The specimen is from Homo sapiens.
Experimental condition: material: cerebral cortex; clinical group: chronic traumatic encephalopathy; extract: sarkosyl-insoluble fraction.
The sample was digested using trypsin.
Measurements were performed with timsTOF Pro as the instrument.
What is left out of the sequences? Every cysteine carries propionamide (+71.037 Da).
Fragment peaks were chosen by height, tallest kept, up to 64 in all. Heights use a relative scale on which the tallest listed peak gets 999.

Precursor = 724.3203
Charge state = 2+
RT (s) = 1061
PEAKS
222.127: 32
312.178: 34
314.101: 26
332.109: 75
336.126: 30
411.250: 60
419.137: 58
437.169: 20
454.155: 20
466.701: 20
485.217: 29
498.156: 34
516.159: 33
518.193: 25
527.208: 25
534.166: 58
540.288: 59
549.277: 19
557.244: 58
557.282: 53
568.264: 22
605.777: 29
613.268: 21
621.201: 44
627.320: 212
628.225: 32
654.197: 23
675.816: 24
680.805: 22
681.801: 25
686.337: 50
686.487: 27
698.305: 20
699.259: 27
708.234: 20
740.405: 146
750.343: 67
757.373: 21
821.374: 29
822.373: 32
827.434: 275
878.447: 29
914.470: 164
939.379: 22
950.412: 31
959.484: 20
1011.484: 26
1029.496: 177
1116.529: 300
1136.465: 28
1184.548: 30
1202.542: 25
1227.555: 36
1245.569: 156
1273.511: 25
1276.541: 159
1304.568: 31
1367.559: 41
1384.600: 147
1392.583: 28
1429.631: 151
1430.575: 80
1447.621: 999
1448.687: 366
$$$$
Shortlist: {"SDESDSSLSEVHR": 0.99}
Mods: none; Formula: C56H90N18O27; Error: +2.6 ppm
Assignments:
| m/z | ion |
|---|---|
| 312.178 | y(2) |
| 411.250 | y(3) |
| 540.288 | y(4) |
| 627.320 | y(5) |
| 740.405 | y(6) |
| 827.434 | y(7) |
| 914.470 | y(8) |
| 1029.496 | y(9) |
| 1116.529 | y(10) |
| 1245.569 | y(11) |
| 680.805 | y(12)++ |
| 332.109 | b(3) |
| 419.137 | b(4) |
| 534.166 | b(5) |
| 621.201 | b(6) |
| 708.234 | b(7) |
| 1136.465 | b(11) |
| 1273.511 | b(12) |
| 1011.484 | y(9)-H2O |
| 1227.555 | y(11)-H2O |
| 314.101 | b(3)-H2O |
| 516.159 | b(5)-H2O |
| 1447.621 | prec |